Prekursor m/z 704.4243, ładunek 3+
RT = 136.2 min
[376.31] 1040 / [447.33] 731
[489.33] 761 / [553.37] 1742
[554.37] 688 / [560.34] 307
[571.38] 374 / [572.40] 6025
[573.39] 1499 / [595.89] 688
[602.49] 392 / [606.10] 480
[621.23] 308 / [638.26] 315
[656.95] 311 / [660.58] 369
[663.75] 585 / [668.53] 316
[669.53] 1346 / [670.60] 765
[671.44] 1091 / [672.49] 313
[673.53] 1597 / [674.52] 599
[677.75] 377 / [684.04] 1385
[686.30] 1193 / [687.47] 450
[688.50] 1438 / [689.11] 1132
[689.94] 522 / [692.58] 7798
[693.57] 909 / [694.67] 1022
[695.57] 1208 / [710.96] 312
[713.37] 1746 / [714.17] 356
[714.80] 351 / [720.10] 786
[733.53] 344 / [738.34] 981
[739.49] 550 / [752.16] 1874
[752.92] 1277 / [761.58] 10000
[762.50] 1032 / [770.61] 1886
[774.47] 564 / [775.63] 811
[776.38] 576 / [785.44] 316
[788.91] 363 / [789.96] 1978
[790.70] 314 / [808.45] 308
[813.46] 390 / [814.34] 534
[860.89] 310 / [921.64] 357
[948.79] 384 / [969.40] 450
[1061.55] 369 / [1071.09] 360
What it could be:
#1 [TMT6plex]-LPLPGTGPVEFTTPVK[TMT6plex] - 99%
Error: +3.2 ppm
Backbone bonds with an ion: 8 of 15
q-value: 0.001
Protein's organism: Homo sapiens
Order not fixed by the main ion series: L1-L3, P4-T6, G7-V9, P14-V15
Ion assignments: 376.31 is y(1) | 553.37 is b(3) | 572.40 is y(3) | 573.39 is y(3) isotope | 669.53 is b(11)++ | 673.53 is y(4) | 674.52 is y(4) isotope | 761.58 is b(13)-H2O++ | 770.61 is b(13)++ | 774.47 is y(5) | 808.45 is b(6) | 921.64 is y(6) | 1061.55 is b(9)

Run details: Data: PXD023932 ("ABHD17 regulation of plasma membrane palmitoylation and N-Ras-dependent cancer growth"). The sample originates from Homo sapiens. The study characterises ABD957, a selective covalent inhibitor of ABHD17 depalmitoylases, and its effects on N-Ras and proteome-wide protein palmitoylation in NRAS-mutant acute myeloid leukemia cells. OCI-AML3 cells were treated with inhibitors (for example ABD957 or Palmostatin M) and metabolically labelled in situ with the alkyne fatty acid probe 17-ODYA. Labelled proteins were then enriched and quantified by LC-MS. enzyme=trypsin. Fragmentation method: CID. The fragment scans are low resolution (about ±0.5 m/z).